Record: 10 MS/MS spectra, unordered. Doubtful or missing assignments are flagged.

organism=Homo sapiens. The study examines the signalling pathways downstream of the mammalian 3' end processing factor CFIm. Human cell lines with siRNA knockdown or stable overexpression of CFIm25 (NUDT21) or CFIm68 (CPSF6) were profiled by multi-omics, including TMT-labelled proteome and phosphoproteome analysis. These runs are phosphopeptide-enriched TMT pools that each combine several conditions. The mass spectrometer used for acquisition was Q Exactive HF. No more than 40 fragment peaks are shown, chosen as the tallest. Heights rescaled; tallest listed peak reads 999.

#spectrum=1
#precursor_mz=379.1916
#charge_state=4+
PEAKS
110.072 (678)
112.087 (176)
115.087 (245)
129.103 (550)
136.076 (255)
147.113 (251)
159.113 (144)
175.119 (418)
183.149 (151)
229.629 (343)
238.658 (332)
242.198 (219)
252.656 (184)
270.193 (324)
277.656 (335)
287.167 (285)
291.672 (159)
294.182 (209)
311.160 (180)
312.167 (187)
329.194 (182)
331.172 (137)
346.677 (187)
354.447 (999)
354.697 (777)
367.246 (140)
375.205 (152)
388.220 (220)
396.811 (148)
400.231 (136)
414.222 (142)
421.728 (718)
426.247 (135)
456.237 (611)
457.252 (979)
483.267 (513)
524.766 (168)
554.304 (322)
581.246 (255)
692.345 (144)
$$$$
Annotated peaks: none
Plausible peptides: no confident match

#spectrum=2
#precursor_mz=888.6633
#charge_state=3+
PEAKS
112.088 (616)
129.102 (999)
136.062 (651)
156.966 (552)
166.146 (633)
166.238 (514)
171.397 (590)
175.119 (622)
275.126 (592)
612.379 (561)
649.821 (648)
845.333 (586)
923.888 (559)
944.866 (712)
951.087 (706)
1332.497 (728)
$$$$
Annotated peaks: none
Plausible peptides: unidentified

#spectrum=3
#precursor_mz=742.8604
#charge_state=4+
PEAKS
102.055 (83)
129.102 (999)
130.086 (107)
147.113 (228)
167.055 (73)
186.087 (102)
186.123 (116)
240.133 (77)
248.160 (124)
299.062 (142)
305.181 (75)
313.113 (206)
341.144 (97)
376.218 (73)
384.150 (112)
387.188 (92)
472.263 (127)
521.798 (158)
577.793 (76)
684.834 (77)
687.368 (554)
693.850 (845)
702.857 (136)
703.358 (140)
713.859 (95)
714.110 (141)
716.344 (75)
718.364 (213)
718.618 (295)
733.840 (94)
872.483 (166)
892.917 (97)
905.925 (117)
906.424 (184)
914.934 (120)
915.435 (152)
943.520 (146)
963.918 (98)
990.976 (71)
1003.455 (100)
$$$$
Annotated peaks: none
Plausible peptides: no peptide assigned

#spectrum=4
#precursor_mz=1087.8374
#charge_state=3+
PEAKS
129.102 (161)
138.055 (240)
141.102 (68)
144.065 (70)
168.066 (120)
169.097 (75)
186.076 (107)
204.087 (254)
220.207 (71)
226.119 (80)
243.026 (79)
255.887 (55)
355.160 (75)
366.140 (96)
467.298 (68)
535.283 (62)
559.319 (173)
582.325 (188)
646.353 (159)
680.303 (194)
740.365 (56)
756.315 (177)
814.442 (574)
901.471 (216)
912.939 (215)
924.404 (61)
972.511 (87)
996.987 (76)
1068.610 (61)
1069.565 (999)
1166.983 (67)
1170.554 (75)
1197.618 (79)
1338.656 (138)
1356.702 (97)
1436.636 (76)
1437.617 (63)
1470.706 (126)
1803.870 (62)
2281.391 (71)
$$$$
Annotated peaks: none
Plausible peptides: no peptide assigned

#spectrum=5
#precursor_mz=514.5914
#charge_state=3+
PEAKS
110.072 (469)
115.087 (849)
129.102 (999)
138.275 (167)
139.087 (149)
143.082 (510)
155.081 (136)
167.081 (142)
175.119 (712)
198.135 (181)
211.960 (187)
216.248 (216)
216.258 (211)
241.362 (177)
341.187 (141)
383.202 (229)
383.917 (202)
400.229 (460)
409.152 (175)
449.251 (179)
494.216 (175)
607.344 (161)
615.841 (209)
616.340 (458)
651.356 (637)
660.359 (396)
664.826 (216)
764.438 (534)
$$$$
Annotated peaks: none
Plausible peptides: unassigned

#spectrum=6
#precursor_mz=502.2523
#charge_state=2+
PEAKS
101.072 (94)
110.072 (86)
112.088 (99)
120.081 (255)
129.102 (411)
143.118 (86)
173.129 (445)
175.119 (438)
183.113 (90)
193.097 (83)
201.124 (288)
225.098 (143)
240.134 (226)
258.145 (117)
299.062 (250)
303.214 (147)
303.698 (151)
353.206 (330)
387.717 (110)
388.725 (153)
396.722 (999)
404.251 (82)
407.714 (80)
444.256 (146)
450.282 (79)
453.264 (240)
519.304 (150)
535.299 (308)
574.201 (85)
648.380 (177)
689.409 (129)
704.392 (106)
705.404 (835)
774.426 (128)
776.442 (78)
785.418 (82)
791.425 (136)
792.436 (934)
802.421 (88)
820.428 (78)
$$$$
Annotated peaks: none
Plausible peptides: none found

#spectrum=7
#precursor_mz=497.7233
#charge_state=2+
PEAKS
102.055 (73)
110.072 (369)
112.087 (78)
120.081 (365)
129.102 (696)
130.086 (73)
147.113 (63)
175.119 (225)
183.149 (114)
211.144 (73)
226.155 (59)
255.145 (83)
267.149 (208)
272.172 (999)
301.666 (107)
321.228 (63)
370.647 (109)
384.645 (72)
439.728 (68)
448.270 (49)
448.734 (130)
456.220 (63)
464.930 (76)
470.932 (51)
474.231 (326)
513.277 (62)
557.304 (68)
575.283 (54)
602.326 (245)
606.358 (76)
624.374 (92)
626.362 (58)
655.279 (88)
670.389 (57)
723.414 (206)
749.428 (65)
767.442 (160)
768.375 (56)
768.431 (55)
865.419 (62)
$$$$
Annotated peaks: none
Plausible peptides: no confident match

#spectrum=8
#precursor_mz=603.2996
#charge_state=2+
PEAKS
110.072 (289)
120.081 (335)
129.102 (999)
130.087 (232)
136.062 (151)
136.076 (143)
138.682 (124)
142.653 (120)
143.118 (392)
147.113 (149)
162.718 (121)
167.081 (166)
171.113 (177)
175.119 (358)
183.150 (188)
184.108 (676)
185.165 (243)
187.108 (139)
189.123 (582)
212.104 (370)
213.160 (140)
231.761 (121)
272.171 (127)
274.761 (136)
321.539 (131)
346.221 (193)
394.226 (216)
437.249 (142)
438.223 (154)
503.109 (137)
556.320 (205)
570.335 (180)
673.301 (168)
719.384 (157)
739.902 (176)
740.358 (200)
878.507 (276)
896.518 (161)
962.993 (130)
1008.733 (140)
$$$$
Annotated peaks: none
Plausible peptides: none found

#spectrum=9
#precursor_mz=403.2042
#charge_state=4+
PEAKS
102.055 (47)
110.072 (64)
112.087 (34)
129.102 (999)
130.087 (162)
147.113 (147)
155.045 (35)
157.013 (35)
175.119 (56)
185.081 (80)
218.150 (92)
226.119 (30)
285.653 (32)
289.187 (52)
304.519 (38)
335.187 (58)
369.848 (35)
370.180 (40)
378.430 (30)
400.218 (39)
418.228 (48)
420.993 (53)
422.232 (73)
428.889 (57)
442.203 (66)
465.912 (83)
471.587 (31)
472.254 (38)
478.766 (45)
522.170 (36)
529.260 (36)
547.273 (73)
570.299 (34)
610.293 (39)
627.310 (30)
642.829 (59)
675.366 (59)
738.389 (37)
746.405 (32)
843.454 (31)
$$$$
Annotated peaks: y(1) 147.113, y(2) 218.150, y(3) 289.187, y(4) 418.228, y(5) 547.273, y(6) 675.366, y(7) 746.405, y(8) 843.454, y(8) 2+ 422.232, y(1)-H2O 129.102, y(1)-NH3 130.087, y(4)-H2O 400.218, y(5)-H2O 529.260, y(12)-H3PO4 2+ 642.829, b(6)-H3PO4 2+ 335.187, immonium E 102.055, immonium R-NH3 112.087
Plausible peptides:
#1 VKESRS[+79.9663]PAKEEAAK (0.75)
#2 VKES[+79.9663]RSPAKEEAAK (0.25)

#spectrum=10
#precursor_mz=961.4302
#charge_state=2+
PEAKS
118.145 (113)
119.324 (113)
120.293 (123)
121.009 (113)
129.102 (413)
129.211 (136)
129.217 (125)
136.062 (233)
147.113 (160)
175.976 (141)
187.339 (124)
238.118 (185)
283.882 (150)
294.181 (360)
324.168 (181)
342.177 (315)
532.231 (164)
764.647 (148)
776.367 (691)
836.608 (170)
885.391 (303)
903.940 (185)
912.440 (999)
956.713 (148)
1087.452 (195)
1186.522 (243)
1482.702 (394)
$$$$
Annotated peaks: none
Plausible peptides: no confident match